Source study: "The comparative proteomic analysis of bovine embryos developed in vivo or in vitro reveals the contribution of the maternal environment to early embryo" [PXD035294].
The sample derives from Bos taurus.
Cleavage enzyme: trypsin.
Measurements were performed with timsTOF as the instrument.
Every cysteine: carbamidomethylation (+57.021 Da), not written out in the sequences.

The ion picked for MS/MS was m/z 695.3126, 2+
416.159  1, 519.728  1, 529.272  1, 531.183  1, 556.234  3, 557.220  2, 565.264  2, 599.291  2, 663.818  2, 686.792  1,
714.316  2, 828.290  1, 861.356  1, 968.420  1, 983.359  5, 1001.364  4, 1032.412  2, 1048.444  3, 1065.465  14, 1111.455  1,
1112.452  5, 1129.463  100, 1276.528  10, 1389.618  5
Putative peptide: IFPGNM(+15.99)DNNSHK
Estimated confidence: 0.99
Chemical formula: C58H88N18O20S | Theoretical neutral mass: 1388.6143 Da | Intensity explained: 88% | Cleavages seen: 6 of 11 | Source protein: Lactadherin (MFGE8, Q95114) | Position in protein: 383-394 | Precursor neutral mass: 1388.611 Da | Stretches of unproven order: G4-N5, N8-K12
Fragment assignments:
416.159  1 "internal PGNM(+15.99)", 519.728  1 "unknown", 529.272  1 "b5", 531.183  1 "internal PGNM(+15.99)D", 556.234  3 "y10-H2O^2", 557.220  2 "unknown", 565.264  2 "unknown", 599.291  2 "y5", 663.818  2 "unknown", 686.792  1 "precursor-NH3^2",
714.316  2 "y6", 828.290  1 "unknown", 861.356  1 "y7", 968.420  1 "y9-CH4SO", 983.359  5 "unknown", 1001.364  4 "unknown", 1032.412  2 "y9", 1048.444  3 "unknown", 1065.465  14 "y10-CH4SO", 1111.455  1 "y10-H2O",
1112.452  5 "y10-NH3", 1129.463  100 "y10", 1276.528  10 "y11", 1389.618  5 "precursor"